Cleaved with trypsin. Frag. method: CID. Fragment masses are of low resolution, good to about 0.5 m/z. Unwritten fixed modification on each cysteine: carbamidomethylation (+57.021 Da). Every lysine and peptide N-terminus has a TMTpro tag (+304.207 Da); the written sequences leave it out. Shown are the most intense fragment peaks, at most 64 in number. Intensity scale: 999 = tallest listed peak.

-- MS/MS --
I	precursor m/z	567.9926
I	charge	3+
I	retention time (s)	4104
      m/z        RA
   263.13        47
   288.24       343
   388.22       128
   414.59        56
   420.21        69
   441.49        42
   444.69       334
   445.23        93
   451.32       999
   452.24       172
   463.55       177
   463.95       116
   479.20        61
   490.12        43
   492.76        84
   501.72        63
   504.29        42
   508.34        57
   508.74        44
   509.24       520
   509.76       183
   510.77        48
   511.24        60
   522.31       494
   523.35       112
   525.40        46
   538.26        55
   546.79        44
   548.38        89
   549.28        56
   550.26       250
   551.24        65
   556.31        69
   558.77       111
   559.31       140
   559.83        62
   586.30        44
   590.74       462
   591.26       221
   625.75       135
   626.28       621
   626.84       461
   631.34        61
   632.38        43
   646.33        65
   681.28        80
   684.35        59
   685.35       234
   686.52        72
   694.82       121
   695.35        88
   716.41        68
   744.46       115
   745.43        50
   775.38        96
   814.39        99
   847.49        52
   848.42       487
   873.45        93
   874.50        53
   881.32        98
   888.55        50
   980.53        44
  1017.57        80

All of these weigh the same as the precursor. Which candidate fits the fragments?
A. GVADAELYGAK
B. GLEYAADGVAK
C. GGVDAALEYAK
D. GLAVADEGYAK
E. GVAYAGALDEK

Candidate C: GGVDAALEYAK.

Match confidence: 0.99
Peak identities:
m/z 451.32: y1
m/z 522.31: y2
m/z 685.35: y3
m/z 814.39: y4
m/z 775.38: b6
m/z 388.22: b6^2+
m/z 888.55: b7
m/z 444.69: b7^2+
m/z 1017.57: b8
m/z 509.24: b8^2+
m/z 590.74: b9^2+
m/z 626.28: b10^2+
m/z 504.29: y2-H2O
m/z 452.24: y1 iso1
m/z 523.35: y2 iso1
m/z 686.52: y3 iso1